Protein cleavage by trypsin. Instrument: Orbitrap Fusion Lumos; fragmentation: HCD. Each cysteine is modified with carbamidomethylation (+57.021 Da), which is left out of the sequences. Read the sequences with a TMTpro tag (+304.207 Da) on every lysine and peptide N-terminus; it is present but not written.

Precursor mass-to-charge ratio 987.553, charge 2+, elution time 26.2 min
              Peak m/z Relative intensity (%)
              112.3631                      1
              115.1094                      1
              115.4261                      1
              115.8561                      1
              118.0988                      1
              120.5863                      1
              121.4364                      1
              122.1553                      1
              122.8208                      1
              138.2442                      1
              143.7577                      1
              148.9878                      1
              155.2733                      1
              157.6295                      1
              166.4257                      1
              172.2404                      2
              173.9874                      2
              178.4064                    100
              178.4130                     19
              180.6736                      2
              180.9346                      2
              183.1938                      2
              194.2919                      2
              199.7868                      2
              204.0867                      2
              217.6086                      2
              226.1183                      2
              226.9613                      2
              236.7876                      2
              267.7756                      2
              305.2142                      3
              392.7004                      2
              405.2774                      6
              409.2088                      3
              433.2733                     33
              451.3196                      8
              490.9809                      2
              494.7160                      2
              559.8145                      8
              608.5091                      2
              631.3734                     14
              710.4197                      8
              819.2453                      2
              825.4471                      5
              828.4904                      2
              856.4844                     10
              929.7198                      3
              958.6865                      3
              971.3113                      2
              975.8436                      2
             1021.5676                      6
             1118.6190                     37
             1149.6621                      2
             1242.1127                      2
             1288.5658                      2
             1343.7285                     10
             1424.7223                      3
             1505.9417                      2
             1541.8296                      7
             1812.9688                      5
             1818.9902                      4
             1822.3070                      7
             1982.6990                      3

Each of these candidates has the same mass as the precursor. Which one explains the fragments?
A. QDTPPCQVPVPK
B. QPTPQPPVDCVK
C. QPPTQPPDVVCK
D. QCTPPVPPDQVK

(B)
Matching the b and y ions to the spectrum gives 3 for A, 13 for B, 8 for C and 4 for D.

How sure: 99%
Fragment annotation:
m/z 226.1183: internal PQ
m/z 305.2142: whole tag
m/z 405.2774: a1
m/z 409.2088: internal PPVD
m/z 433.2733: b1
m/z 451.3196: y1
m/z 559.8145: y7^2
m/z 631.3734: b3
m/z 710.4197: y3
m/z 825.4471: y4
m/z 828.4904: a5
m/z 856.4844: b5
m/z 1021.5676: y6
m/z 1118.6190: y7
m/z 1149.6621: b8
m/z 1343.7285: y9
m/z 1424.7223: b10
m/z 1541.8296: y11